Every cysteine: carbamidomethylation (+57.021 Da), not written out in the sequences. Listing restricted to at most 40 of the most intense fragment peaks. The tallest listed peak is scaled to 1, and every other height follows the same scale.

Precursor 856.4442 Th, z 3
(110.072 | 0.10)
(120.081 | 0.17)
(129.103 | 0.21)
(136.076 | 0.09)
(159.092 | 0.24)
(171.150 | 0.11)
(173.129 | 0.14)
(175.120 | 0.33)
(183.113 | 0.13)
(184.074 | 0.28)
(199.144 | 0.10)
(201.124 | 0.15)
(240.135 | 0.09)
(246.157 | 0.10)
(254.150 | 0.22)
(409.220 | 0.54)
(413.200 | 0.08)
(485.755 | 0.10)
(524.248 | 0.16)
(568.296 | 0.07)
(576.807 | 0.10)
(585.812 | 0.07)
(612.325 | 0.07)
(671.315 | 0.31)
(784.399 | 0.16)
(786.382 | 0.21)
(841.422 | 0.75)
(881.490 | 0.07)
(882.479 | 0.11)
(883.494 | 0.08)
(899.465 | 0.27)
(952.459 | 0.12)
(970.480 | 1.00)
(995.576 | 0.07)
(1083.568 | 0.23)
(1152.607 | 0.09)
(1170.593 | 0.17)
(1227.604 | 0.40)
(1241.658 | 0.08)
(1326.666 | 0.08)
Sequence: KIWDQDIAISAVGSIEGLFDYAR 99%
Mods: none
Chemical formula: C117H179N29O36
Monoisotopic mass: 2566.3068 Da
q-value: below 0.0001
Species: Neurospora crassa
Order not fixed by the main ion series: K1-D6, I9-S10, G13-E16
Assignments:
(110.072 | 0.10) <unassigned>
(120.081 | 0.17) <immonium F>
(129.103 | 0.21) <unassigned>
(136.076 | 0.09) <immonium Y>
(159.092 | 0.24) <immonium W>
(171.150 | 0.11) <unassigned>
(173.129 | 0.14) <internal-IS-CO>
(175.120 | 0.33) <y1>
(183.113 | 0.13) <internal-IS-H2O>
(184.074 | 0.28) <unassigned>
(199.144 | 0.10) <unassigned>
(201.124 | 0.15) <internal-IS>
(240.135 | 0.09) <unassigned>
(246.157 | 0.10) <y2>
(254.150 | 0.22) <unassigned>
(409.220 | 0.54) <y3>
(413.200 | 0.08) <unassigned>
(485.755 | 0.10) <b8^2>
(524.248 | 0.16) <y4>
(568.296 | 0.07) <unassigned>
(576.807 | 0.10) <b10-H2O^2>
(585.812 | 0.07) <b10^2>
(612.325 | 0.07) <b11-H2O^2>
(671.315 | 0.31) <y5>
(784.399 | 0.16) <y6>
(786.382 | 0.21) <b6>
(841.422 | 0.75) <y7>
(881.490 | 0.07) <unassigned>
(882.479 | 0.11) <y17-H2O^2>
(883.494 | 0.08) <unassigned>
(899.465 | 0.27) <b7>
(952.459 | 0.12) <y8-H2O>
(970.480 | 1.00) <unassigned>
(995.576 | 0.07) <unassigned>
(1083.568 | 0.23) <unassigned>
(1152.607 | 0.09) <b10-H2O>
(1170.593 | 0.17) <unassigned>
(1227.604 | 0.40) <y11>
(1241.658 | 0.08) <b11>
(1326.666 | 0.08) <y12>

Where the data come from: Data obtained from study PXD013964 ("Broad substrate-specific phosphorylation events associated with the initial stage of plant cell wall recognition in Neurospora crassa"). The specimen is from Neurospora crassa. The sample: strain: FGSC 2489; genotype: wild type; medium: Vogel's salts, pre-grown on 2% sucrose; treatment: D-xylose; dose: 2 mM; time: 2 minute. Proteins were proteolysed with trypsin. Data acquired on Q Exactive.